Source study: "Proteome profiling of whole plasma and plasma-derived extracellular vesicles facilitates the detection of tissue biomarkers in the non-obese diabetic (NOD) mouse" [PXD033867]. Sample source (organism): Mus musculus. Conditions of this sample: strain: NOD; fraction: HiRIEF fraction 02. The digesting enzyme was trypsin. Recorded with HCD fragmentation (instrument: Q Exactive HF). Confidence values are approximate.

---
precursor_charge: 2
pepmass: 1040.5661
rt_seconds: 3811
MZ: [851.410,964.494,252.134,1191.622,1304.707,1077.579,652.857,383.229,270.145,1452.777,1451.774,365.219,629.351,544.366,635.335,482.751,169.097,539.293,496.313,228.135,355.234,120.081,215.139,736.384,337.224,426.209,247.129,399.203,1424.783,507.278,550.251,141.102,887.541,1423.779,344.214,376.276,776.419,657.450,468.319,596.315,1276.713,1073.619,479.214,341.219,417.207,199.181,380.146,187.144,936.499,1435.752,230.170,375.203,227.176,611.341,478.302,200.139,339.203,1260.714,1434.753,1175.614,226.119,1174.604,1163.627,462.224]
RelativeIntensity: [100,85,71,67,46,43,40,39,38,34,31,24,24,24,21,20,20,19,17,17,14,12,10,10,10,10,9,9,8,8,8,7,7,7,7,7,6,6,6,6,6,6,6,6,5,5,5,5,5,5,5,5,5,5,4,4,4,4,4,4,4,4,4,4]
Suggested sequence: [TMT6plex]-NYQTDIINLFPATLID
Chance of being right: 99%
Chemical formula: C93[13C]4H151N20[15N]O29 | Calculated monoisotopic mass: 2079.1091 Da | Error: +4.1 ppm | Matched intensity: 76% | Backbone bonds with an ion: 11 of 15 | Measured neutral mass: 2079.118 Da | Peptide ends: one end was not made by the enzyme | Order taken from the database: P11-L14, I15-D16
Peak assignments: 120.081 immonium F, 141.102 internal PA-CO, 169.097 internal PA, 187.144 internal TL-CO, 199.181 internal II-CO, 200.139 internal IN-CO, 215.139 internal TL, 227.176 internal II, 228.135 internal IN, 230.170 whole tag, 247.129 y2, 252.134 internal PAT-H2O, 270.145 internal PAT, 341.219 internal IIN, 344.214 b1, 375.203 internal NLF, 383.229 internal PATL, 496.313 internal PATLI, 507.278 b2, 611.341 y6-H2O, 629.351 y6, 635.335 b3, 736.384 b4, 776.419 y7, 851.410 b5, 936.499 a6, 964.494 b6, 1077.579 b7, 1163.627 a8, 1174.604 b8-NH3, 1175.614 b8-NH3 13C, 1191.622 b8, 1276.713 a9, 1304.707 b9, 1423.779 a10, 1424.783 a10 13C, 1434.753 b10-NH3, 1435.752 b10-NH3 13C, 1451.774 b10, 1452.777 b10 13C